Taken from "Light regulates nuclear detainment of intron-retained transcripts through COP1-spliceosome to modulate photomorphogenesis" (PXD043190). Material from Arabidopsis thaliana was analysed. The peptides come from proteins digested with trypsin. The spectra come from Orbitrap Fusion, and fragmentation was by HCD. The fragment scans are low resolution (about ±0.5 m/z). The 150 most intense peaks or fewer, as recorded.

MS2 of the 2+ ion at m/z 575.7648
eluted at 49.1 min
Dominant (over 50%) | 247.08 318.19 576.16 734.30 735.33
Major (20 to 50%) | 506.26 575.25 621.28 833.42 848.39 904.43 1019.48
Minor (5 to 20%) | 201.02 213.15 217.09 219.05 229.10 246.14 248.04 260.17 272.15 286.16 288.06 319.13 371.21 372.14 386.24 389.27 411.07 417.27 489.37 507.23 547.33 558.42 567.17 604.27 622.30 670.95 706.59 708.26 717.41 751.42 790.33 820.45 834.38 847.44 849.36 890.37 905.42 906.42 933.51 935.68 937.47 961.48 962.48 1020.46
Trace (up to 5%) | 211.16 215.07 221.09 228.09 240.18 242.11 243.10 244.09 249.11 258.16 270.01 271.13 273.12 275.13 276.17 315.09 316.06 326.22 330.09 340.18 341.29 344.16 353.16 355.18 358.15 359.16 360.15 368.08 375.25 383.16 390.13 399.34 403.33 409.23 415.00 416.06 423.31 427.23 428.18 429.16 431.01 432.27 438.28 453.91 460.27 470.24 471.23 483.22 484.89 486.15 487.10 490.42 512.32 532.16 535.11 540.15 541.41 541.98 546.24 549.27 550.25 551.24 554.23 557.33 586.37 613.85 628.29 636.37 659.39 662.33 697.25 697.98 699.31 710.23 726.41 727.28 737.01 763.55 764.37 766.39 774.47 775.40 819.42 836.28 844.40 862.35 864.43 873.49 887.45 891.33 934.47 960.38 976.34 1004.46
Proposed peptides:
1. MDAVLDMEAR | secure
Modifications: none
Chemical formula: C46H79N13O17S2
Precursor error: -0.7 ppm
Intensity explained: 44%
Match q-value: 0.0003
Fragment assignments:
- 219.05: a2
- 246.14: y2
- 247.08: b2
- 318.19: b3
- 375.25: y3
- 389.27: a4
- 506.26: y4
- 507.23: y4 iso1
- 621.28: y5
- 622.30: y5 iso1
- 734.30: y6
- 735.33: y6 iso1
- 833.42: y7
- 834.38: y7 iso1
- 904.43: y8
- 905.42: b8
- 906.42: b8 iso1
- 976.34: b9
- 1019.48: y9
- 1020.46: y9 iso1